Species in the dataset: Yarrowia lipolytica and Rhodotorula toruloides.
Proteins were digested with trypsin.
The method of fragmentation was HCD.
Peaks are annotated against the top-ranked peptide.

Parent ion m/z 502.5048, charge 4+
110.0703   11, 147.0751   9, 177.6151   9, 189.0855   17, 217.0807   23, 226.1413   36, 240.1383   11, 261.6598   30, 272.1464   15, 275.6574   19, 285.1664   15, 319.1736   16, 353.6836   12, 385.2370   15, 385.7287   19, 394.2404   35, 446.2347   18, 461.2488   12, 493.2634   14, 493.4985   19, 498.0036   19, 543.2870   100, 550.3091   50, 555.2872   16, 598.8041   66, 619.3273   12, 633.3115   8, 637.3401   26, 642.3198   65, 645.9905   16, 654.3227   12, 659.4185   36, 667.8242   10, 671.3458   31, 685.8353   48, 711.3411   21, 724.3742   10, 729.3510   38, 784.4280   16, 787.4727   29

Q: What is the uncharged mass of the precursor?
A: Mass (neutral) 2005.990 Da, computed as (m/z − 1.00728) × 4.

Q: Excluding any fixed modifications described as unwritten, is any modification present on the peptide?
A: No, none to report.

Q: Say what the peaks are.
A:
| m/z | ion |
|---|---|
| 110.0703 | immonium H |
| 189.0855 | ST internal |
| 240.1383 | b5++ |
| 272.1464 | y5++ |
| 275.6574 | b6++ |
| 285.1664 | b3+ |
| 319.1736 | b7++ |
| 353.6836 | b8-H2O++ |
| 446.2347 | y4+ |
| 461.2488 | y8++ |
| 498.0036 | p-H2O++++ |
| 543.2870 | y5+ |
| 550.3091 | b6+ |
| 555.2872 | y10++ |
| 598.8041 | y11++ |
| 619.3273 | b7-H2O+ |
| 633.3115 | y12-H2O++ |
| 637.3401 | b7+ |
| 642.3198 | y12++ |
| 645.9905 | y19+++ |
| 654.3227 | y6-NH3+ |
| 671.3458 | y6+ |
| 685.8353 | y13++ |
| 724.3742 | b8+ |
| 729.3510 | y14++ |
| 784.4280 | y7+ |

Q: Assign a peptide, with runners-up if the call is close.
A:
#1 AGRPPASSSSSTHLQPPSSR (near certain)

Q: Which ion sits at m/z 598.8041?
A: The ion observed at m/z 598.8041 is y11++. It represents the last 11 residues (SSTHLQPPSSR), charge 2+.

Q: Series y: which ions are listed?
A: y4, y5, y6, y7, y8, y10, y11, y12, y13, y14 and y19.

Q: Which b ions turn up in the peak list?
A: b3, b5, b6, b7 and b8.